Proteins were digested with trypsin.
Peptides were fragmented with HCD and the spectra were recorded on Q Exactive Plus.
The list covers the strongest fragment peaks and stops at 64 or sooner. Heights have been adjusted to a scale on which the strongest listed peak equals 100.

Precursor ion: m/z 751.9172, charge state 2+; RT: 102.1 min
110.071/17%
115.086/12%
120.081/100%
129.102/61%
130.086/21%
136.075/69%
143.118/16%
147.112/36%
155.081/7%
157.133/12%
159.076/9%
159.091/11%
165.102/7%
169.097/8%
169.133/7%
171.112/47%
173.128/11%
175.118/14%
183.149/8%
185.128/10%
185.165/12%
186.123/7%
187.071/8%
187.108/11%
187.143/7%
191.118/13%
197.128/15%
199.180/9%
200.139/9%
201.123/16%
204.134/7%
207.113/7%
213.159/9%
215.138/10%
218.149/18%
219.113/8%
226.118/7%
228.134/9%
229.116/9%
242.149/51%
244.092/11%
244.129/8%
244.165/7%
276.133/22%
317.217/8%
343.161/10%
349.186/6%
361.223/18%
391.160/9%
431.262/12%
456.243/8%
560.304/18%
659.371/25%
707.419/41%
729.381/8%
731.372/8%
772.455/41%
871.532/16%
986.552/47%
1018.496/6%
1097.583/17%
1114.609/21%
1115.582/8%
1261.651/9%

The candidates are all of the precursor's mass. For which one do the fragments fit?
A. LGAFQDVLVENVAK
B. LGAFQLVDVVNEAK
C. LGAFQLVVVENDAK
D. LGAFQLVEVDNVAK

A, LGAFQDVLVENVAK. Matched b and y ion counts: 13 for A, 8 for B, 6 for C and 8 for D.

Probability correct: 0.99
Ion assignments: 147.11 -> y1 | 218.15 -> y2 | 317.22 -> y3 | 431.26 -> y4 | 560.30 -> y5 | 659.37 -> y6 | 772.46 -> y7 | 871.53 -> y8 | 986.55 -> y9 | 1114.61 -> y10 | 171.11 -> b2 | 242.15 -> b3 | 731.37 -> b7 | 129.10 -> y1-H2O | 130.09 -> y1-NH3 | 200.14 -> y2-H2O | 201.12 -> y2-NH3 | 1097.58 -> y10-NH3 | 143.12 -> a2 | 185.17 -> internal VL-CO | 191.12 -> internal AF-CO | 213.16 -> internal VL | 219.11 -> internal AF | 229.12 -> internal VE | 244.09 -> internal QD | 276.13 -> internal FQ | 343.16 -> internal QDV | 391.16 -> internal FQD | 456.24 -> internal QDVL | 120.08 -> imm. F